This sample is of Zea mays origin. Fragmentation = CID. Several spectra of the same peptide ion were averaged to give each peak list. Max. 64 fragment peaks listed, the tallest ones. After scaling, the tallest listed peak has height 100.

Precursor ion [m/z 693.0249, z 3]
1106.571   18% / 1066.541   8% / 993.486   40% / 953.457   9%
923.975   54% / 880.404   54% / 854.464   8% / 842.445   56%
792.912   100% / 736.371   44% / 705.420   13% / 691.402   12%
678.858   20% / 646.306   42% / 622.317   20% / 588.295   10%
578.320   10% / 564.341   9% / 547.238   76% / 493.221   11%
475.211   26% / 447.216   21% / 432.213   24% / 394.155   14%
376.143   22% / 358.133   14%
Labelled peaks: 432.213 (y4+), 547.238 (y5+), 646.306 (y6+), 880.404 (y8+), 993.486 (y9+), 1106.571 (y10+), 622.317 (y11++), 678.858 (y12++), 736.371 (y13++), 792.912 (y14++), 842.445 (y15++), 923.975 (y16++), 394.155 (b3+), 493.221 (b4+), 376.143 (b3-H2O+), 475.211 (b4-H2O+), 588.295 (b5-H2O+), 953.457 (b8-H2O+), 1066.541 (b9-H2O+)
Peptide call: ETYVLDLHILSFVN[Deamidated]GAER (confidence 99%)
Mods: deamidation on N14
Elemental formula: C94H145N23O30
Calculated monoisotopic mass: 2076.0528 Da
Explained intensity: 88%
Backbone bonds with an ion: 12 of 17
Protein: TRIBOA-glucoside O-methyltransferase BX7 (BX7, B1P123)
Residues: 336-353
Order not shown by the fragments: E1-T2, S11-F12, G15-R18